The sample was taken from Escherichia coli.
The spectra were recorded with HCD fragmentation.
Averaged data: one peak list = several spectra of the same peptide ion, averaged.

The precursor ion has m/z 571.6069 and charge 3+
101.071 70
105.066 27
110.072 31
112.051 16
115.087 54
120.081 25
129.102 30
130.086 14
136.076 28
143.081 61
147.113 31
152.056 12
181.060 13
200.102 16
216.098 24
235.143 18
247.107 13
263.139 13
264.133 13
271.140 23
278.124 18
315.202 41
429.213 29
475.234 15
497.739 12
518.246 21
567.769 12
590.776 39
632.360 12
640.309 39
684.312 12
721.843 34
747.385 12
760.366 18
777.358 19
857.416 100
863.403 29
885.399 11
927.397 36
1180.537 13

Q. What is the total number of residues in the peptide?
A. Peptide length = 16 residues.

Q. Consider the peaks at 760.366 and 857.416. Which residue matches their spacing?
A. Measured gap 97.050 versus residue mass 97.053: a match to proline (P).

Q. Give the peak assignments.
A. 147.11 is y1 +K, 315.20 is y3 +PA, 475.23 is y4 +C[Carbamidomethyl], 760.37 is y7 +GEV, 857.42 is y8 +P, 429.21 is y8 2+, 497.74 is y9 2+ +H, 1180.54 is y11 +AS[Formyl], 590.78 is y11 2+, 640.31 is y12 2+ +V, 721.84 is y13 2+ +Y, 143.08 is b2 +AA, 271.14 is b3 +Q, 129.10 is y1-H2O, 130.09 is y1-NH3, 777.36 is y14-NH3 2+, 115.09 is a2, 200.10 is int(AQ), 235.14 is int(YV-CO), 263.14 is int(YV), 101.07 is Imm-Q, 110.07 is Imm-H, 136.08 is Imm-Y

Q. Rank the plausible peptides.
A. AAQYVAS[Formyl]HPGEVC[Carbamidomethyl]PAK
Estimated confidence: confident

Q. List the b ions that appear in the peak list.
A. b2 and b3.

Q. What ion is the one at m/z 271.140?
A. The peak at m/z 271.140 is assigned to b3, which represents the first 3 residues (AAQ), charge 1+.